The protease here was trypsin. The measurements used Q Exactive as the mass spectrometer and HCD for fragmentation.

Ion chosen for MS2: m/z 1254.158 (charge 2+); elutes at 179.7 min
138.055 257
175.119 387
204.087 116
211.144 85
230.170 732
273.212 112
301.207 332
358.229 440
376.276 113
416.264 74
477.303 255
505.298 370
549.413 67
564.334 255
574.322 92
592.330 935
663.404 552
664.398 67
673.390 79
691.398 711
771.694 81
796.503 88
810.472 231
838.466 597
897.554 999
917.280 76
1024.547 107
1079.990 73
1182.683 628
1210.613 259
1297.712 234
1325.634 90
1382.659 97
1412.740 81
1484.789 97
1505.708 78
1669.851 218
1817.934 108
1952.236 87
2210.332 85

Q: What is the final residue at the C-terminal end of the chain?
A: Arginine (R).

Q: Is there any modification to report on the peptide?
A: Yes. Modification list: a TMT 6/10/11-plex tag on the N-terminus.

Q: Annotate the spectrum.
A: y1 (175.12) | y3 (416.26) | y7 (796.50) | y8 (897.55) | y11 (1182.68) | y12 (1297.71) | y13 (1412.74) | y15 (1669.85) | b1 (301.21) | b2 (358.23) | b3 (505.30) | b4 (592.33) | b5 (691.40) | b6 (838.47) | b7 (1024.55) | b9 (1210.61) | b10 (1325.63) | b11 (1382.66) | b4-H2O (574.32) | b5-H2O (673.39) | a1 (273.21) | a3 (477.30) | a4 (564.33) | a5 (663.40) | a6 (810.47) | int(PI) (211.14) | whole tag (230.17)

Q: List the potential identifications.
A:
1. [TMT6plex]-AGFSVFWADDGLDTGPILLQR (99%)

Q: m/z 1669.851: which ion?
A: m/z 1669.851, ion y15, the last 15 residues (WADDGLDTGPILLQR), charge 1+.